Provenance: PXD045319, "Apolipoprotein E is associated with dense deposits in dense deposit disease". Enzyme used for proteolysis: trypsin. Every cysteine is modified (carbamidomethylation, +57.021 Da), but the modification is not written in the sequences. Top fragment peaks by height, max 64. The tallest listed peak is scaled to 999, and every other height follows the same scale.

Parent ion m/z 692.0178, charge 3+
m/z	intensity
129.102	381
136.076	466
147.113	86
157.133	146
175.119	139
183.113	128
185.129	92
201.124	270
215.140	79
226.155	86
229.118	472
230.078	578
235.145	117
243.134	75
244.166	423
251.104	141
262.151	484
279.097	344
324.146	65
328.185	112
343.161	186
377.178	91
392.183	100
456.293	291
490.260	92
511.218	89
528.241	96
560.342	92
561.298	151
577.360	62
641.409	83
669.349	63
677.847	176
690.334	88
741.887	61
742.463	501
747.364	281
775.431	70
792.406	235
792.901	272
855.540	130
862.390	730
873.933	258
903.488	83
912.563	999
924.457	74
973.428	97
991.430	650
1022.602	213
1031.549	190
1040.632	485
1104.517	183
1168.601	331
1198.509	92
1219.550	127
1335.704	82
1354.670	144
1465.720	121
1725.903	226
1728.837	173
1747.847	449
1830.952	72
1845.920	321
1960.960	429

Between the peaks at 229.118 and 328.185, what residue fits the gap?
A gap of 99.067 fits valine (V), residue mass 99.068.

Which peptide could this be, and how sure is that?
LDVYTQWHQQSQSTKPK, probability 99%

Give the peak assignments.
y1 (147.11); y2 (244.17); y5 (560.34); y7 (775.43); y8 (903.49); y9 (1031.55); y10 (1168.60); y11 (1354.67); y11^2 (677.85); y12^2 (741.89); y13^2 (792.41); y14^2 (873.93); y15 (1845.92); y16 (1960.96); b2 (229.12); b3 (328.19); y1-H2O (129.10); y2-H2O (226.16); y12-NH3 (1465.72); y14-H2O (1728.84); a2 (201.12); Y immonium (136.08); y13^2 13C (792.90)
Further peaks fit a co-eluting peptide: YDIEDGEAIDSR (2+), giving y1 (175.12); y2 (262.15); b2 (279.10); y3 (377.18); b3 (392.18); y4 (490.26); y5 (561.30); y7 (747.36); y8 (862.39); y9 (991.43); y10 (1104.52); y11 (1219.55)